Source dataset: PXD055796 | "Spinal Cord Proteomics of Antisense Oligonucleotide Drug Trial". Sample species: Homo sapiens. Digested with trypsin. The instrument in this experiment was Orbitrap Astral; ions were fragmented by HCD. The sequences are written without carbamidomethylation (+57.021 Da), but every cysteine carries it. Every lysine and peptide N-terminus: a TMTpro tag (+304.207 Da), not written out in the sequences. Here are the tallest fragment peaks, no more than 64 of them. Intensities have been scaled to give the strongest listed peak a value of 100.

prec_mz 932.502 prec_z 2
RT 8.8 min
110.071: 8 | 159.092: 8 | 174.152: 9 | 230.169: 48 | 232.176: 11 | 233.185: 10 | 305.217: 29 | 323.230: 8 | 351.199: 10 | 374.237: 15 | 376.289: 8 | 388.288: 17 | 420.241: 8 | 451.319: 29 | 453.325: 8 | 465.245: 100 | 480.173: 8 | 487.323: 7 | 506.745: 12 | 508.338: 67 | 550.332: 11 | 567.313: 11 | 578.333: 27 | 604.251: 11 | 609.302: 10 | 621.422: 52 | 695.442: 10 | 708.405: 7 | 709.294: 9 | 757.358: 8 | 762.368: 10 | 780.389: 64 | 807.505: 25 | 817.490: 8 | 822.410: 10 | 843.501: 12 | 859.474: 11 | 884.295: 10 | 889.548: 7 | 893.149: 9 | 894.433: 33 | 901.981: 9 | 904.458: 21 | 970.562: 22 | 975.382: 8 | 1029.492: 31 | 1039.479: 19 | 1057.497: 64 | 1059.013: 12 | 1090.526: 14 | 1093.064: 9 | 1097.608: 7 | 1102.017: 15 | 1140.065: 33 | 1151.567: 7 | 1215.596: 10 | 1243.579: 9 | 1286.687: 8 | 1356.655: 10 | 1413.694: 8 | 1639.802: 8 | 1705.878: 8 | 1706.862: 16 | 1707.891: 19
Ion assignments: {"immonium W": 159.09, "whole tag": 305.22, "y1": 451.32, "b1": 465.25, "internal SDNY": 480.17, "y2": 508.34, "a2": 550.33, "b2": 578.33, "y3": 621.42, "b4-H2O": 762.37, "b4": 780.39, "y4": 807.51, "b5": 894.43, "y5": 970.56, "b6-H2O": 1039.48, "b6": 1057.50, "b7": 1243.58, "y8": 1286.69, "b8": 1356.66, "b9": 1413.69}
Suggested sequence: CISDNYWLGK
Confidence: 99%
Modifications: only the fixed ones
Chemical formula: C72[13C]14H132N16[15N]4O23S
Calculated monoisotopic mass: 1862.9846 Da
Share of listed intensity explained: 53%
Protein: Cytosolic non-specific dipeptidase (CNDP2, Q96KP4)
Order not fixed by the main ion series: S3-D4